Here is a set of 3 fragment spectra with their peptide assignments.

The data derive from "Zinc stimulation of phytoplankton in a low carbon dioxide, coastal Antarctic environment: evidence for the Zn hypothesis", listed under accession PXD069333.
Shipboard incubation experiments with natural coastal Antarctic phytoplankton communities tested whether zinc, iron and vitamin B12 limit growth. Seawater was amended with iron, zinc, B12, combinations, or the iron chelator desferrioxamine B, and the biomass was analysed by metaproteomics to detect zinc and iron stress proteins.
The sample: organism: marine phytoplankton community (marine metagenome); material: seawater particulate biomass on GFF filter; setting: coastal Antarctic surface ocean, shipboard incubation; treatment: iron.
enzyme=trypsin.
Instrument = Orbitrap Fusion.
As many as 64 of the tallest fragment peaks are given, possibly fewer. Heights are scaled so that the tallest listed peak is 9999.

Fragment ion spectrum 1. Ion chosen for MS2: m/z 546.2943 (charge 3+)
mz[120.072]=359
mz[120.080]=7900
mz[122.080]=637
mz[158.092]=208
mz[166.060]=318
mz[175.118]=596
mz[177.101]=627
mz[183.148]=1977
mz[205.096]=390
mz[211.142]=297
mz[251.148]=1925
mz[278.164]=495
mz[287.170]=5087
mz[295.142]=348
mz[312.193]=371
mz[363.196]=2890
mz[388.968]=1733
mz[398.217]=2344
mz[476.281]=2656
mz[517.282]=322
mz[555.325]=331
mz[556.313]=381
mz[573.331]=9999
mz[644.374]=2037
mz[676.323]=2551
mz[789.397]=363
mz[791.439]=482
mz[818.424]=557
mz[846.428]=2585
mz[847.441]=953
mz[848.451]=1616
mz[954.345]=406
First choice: LHFFMIGFAPLTSR
Conf.: almost certain
Mods: none
Intensity explained: 89%
Bond coverage: 10 of 13
Labelled peaks: 175.118 (y1), 363.196 (y3), 476.281 (y4), 573.331 (y5), 287.170 (y5 2+), 644.374 (y6), 791.439 (y7), 848.451 (y8), 251.148 (b2), 398.217 (b3), 676.323 (b5), 789.397 (b6), 846.428 (b7), 158.092 (y1-NH3), 555.325 (y5-H2O), 556.313 (y5-NH3), 278.164 (y5-H2O 2+), 177.101 (int. GF-CO), 183.148 (int. PL-CO), 205.096 (int. GF), 211.142 (int. PL), 295.142 (int. FF), 120.080 (Imm-F)

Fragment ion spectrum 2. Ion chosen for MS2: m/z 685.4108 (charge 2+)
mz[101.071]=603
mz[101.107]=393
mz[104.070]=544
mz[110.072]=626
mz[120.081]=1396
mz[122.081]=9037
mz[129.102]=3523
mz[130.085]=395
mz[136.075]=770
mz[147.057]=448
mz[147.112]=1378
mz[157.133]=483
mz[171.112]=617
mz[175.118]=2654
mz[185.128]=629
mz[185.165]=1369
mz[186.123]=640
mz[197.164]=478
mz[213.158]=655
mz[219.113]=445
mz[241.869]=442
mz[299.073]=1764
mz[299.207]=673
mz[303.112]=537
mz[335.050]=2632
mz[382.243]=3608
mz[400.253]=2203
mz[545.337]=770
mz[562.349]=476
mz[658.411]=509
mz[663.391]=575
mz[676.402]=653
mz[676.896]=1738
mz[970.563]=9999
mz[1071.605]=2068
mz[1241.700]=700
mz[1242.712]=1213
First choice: KGLTPSQIGVTLR
Conf.: almost certain
Mods: none
Intensity explained: 46%
Bond coverage: 5 of 12
Labelled peaks: 175.118 (y1), 545.337 (y5), 970.563 (y9), 1071.605 (y10), 186.123 (b2), 299.207 (b3), 400.253 (b4), 382.243 (b4-H2O), 101.107 (a1), 676.402 (prec-H2O 2+), 676.896 (prec-NH3 2+), 171.112 (int. GL), 101.071 (Imm-Q)

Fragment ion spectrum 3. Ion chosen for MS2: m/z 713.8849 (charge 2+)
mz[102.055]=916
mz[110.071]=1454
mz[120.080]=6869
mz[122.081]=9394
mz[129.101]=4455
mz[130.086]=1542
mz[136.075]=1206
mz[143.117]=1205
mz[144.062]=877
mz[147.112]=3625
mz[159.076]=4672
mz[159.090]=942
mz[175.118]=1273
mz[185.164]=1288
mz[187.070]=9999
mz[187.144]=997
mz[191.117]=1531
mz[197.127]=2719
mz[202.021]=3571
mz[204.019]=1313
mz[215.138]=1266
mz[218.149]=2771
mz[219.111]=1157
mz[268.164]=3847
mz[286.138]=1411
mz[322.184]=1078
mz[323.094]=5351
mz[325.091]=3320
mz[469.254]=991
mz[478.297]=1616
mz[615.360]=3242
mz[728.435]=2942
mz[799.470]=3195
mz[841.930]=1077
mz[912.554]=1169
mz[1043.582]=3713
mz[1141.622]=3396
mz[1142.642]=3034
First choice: DAVNDLALHFLAK
Conf.: almost certain
Mods: none
Intensity explained: 52%
Bond coverage: 9 of 12
Labelled peaks: 147.112 (y1), 218.149 (y2), 478.297 (y4), 615.360 (y5), 728.435 (y6), 799.470 (y7), 912.554 (y8), 1141.622 (y10), 187.070 (b2), 286.138 (b3), 129.101 (y1-H2O), 130.086 (y1-NH3), 159.076 (a2), 322.184 (int. ALH), 469.254 (int. ALHF), 110.071 (Imm-H), 120.080 (Imm-F)